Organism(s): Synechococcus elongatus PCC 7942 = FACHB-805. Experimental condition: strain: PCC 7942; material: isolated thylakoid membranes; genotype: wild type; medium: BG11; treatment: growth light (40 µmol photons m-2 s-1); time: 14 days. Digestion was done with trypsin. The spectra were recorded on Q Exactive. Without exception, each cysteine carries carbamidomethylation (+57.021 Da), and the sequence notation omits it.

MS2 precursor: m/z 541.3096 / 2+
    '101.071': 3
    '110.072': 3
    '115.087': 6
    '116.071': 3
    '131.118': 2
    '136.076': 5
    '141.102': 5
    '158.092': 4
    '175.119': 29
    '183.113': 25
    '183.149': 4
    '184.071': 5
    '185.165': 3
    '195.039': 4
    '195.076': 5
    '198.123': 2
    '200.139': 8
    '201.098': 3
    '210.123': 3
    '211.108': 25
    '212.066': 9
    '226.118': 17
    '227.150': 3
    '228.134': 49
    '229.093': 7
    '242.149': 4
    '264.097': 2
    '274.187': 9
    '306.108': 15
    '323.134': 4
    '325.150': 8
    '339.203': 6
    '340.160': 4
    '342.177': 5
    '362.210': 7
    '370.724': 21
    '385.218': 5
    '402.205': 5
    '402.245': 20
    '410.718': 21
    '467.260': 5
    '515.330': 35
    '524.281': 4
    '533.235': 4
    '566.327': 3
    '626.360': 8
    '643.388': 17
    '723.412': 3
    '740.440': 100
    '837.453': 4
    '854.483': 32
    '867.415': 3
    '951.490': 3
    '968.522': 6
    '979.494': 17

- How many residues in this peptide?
  9 amino acid residues.

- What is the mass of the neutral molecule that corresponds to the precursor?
  1080.605 Da; that is (m/z − 1.00728) times 2.

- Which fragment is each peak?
  175.119 y1 +R
274.187 y2 +V
402.245 y3 +Q
515.330 y4 +I
643.388 y5 +Q
740.440 y6 +P
370.724 y6^2
854.483 y7 +N
968.522 y8 +N
228.134 b2 +LN
342.177 b3 +N
158.092 y1-NH3
385.218 y3-NH3
626.360 y5-NH3
723.412 y6-NH3
362.210 y6-NH3^2
837.453 y7-NH3
210.123 b2-H2O
211.108 b2-NH3
325.150 b3-NH3
200.139 a2
198.123 int(PQ-CO)
201.098 int(NN-CO)
226.118 int(PQ)
229.093 int(NN)
242.149 int(QI)
339.203 int(PQI)
340.160 int(NPQ)
467.260 int(PQIQ)
566.327 int(PQIQV)
101.071 Imm-Q

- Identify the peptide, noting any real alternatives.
  1. LNNPQIQVR | 0.99

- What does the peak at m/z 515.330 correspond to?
  Peak at m/z 515.330, assigned y4: the last 4 residues (IQVR), charge 1+.

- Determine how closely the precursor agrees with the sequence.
  The error is +0.6 ppm, given a calculated m/z of 541.3093.

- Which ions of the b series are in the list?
  b2 and b3.